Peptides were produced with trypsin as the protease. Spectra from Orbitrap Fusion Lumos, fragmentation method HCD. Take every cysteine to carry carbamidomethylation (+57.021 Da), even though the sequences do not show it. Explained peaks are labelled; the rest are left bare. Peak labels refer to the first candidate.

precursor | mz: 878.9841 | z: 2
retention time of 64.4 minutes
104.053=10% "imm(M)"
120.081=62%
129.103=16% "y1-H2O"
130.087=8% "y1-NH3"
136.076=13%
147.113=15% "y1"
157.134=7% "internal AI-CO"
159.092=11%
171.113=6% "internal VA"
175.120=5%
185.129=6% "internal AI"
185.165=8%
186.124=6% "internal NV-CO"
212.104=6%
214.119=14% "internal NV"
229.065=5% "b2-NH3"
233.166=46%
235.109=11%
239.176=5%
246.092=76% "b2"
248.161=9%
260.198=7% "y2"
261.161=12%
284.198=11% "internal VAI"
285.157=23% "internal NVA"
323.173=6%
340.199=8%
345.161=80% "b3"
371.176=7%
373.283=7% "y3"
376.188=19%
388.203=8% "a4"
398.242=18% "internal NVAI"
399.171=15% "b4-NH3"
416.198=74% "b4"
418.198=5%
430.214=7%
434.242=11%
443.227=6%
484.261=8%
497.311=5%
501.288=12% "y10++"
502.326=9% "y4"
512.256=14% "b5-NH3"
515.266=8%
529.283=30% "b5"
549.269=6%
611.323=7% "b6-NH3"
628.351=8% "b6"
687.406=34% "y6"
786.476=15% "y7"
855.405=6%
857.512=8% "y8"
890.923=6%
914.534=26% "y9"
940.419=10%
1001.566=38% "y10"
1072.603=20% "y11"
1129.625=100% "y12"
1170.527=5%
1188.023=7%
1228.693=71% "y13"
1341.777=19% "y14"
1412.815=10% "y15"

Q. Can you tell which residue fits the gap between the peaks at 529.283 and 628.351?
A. Measured gap 99.068 versus residue mass 99.068: a match to valine (V).

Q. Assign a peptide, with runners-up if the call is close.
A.
1. MNVAIVGASGAVGQELLK [0.99]
Apparently also in the isolation window: FLDFESDAPNKAEMVNNYDWTK, 3+, precursor 878.73. Ions: y2 248.16, b2 261.16, b3 376.19, y3 434.24, y4 549.27, y7 940.42, y9 1170.53